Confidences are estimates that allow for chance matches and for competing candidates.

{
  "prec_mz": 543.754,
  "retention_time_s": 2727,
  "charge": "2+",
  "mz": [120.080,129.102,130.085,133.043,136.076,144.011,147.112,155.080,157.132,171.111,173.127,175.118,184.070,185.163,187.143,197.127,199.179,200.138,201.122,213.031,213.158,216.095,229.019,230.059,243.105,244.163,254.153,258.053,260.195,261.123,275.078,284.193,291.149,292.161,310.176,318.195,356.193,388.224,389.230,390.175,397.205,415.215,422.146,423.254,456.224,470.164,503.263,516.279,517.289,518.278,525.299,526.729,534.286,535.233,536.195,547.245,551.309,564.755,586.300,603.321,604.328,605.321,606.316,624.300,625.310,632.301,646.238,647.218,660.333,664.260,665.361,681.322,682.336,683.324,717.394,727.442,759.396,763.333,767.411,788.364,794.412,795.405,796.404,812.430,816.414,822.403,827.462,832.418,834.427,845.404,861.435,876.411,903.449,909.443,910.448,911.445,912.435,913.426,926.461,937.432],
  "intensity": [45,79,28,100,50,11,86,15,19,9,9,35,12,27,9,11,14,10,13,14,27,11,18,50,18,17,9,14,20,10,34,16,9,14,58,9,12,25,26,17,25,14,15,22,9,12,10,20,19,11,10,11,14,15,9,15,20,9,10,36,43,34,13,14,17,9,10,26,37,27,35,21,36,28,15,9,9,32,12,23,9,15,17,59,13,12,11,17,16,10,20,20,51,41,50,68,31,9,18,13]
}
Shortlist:
* C[+57.0215]NFNQLYK, 99%
Mods: carbamidomethylation on C1 | Calculated monoisotopic mass: 1085.4964 Da | Cleavages seen: 7 of 7 | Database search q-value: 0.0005 | From protein: UDP-N-acetylglucosamine--peptide N-acetylglucosaminyltransferase 110 kDa subunit (OGT, O15294) | Position in protein: 845-852 | Species: Homo sapiens | Observed mass: 1085.493 Da | Order not shown by the fragments: none
Fragment annotation: 147.112 y1 | 310.176 y2 | 423.254 y3 | 551.309 y4 | 665.361 y5 | 812.430 y6 | 926.461 y7 | 275.078 b2 | 422.146 b3 | 536.195 b4 | 664.260 b5 | 129.102 y1-H2O | 130.085 y1-NH3 | 534.286 y4-NH3 | 795.405 y6-NH3 | 909.443 y7-NH3 | 258.053 b2-NH3 | 646.238 b5-H2O | 647.218 b5-NH3 | 133.043 a1 | 535.233 parent-NH3^2+ | 356.193 int. NQL | 390.175 int. FNQ | 503.263 int. FNQL | 120.080 imm F | 136.076 imm Y

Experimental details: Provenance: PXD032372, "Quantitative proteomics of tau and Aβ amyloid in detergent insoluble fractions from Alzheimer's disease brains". The specimen is from Homo sapiens. Proteins were digested with trypsin. The mass spectrometer used was Orbitrap Eclipse, with HCD as the fragmentation method.